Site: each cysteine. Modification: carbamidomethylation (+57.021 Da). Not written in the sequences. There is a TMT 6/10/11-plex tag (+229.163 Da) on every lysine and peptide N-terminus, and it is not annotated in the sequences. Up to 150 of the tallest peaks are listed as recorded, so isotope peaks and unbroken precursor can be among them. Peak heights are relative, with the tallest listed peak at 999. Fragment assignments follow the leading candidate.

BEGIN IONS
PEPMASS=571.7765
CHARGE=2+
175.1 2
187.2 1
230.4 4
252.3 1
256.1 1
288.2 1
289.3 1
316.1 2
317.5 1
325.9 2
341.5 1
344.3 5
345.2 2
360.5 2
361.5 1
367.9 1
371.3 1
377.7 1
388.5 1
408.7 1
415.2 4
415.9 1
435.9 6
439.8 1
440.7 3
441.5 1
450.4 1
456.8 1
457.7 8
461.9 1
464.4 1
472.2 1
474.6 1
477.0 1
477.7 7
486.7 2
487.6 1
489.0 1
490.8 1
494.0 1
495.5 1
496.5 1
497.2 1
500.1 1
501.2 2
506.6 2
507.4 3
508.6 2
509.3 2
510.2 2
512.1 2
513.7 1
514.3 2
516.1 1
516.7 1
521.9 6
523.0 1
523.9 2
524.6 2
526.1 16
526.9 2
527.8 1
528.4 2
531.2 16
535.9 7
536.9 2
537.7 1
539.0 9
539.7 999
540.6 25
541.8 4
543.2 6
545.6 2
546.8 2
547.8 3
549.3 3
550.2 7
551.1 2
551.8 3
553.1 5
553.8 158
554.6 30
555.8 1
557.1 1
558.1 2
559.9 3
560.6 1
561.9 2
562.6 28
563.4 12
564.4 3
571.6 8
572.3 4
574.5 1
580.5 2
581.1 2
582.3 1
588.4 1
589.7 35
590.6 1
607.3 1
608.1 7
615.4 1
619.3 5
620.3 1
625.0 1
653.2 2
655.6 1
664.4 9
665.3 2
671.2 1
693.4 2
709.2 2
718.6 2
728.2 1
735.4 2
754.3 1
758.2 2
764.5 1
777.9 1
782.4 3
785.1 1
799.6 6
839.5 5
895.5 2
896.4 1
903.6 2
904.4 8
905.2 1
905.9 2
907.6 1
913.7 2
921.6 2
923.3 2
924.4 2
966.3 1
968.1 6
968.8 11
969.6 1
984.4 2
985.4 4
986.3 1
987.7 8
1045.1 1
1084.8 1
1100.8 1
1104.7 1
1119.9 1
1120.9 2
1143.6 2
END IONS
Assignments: no ion series assigned
Interpretation: not identified
Observed mass: 1141.538 Da

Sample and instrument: The sample was obtained from Saccharomyces cerevisiae. Experimental condition: run type: fraction series; method: TMT 2-plex, multinotch SPS-MS3, Orbitrap Fusion; fraction: super-fraction 2. The fragment scans are low resolution (about ±0.5 m/z).